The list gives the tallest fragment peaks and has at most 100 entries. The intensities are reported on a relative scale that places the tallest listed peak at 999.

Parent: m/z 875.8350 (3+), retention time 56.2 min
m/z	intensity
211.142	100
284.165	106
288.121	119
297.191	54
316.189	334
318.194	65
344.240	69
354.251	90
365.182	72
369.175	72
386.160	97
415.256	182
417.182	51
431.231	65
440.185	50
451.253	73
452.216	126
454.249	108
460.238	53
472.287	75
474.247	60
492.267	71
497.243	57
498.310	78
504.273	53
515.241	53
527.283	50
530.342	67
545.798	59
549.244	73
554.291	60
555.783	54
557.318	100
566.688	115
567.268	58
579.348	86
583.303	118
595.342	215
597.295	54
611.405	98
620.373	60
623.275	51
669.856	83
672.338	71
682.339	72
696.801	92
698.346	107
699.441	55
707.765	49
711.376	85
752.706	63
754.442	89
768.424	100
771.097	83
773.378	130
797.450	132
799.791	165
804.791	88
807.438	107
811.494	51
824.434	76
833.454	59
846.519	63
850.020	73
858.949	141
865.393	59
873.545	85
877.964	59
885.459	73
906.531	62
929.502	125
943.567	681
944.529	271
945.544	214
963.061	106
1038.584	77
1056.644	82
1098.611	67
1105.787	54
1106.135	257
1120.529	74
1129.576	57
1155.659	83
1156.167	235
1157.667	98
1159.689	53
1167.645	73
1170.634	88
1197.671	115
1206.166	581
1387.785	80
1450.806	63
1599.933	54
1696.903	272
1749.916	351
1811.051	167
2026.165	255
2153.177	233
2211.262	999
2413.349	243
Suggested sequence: TITVGETLNPIVETTIPFDLVKPK
Posterior probability: 0.99
Lower-ranked matches: nothing close
PTMs: none | Monoisotopic mass: 2624.4677 Da | Explained intensity: 37% | Backbone bonds with an ion: 12 of 23 | Protein match: Glycosyl-hydrolase 97 C-terminal, oligomerisation (SAMN05444388_11730, A0A1M5VFI7) | Measured neutral mass: 2624.483 Da | Residues the ladder does not order: T1-I2, G5-L8, I11-V12, E13-T14, D19-K24
Ion assignments: 2211.262 y20, 943.567 y8, 1206.166 y22²⁺, 316.189 b3, 1106.135 y20²⁺, 415.256 b4, 1811.051 y16, 797.450 b8-H2O, 929.502 b9, 288.121 int GET, 583.303 b6-H2O, 1197.671 y22-NH3²⁺, 354.251 y3-H2O, 579.348 y10²⁺, 1155.659 y21²⁺, 1056.644 y9, 1387.785 y12, 472.287 y8²⁺, 846.519 y7, 1450.806 b14-H2O, 699.441 y6, 1599.933 y14

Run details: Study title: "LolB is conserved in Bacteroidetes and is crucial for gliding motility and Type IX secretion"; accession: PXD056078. The analysed material came from Flavobacterium johnsoniae. Protease for the digest: trypsin. The data come from timsTOF Pro.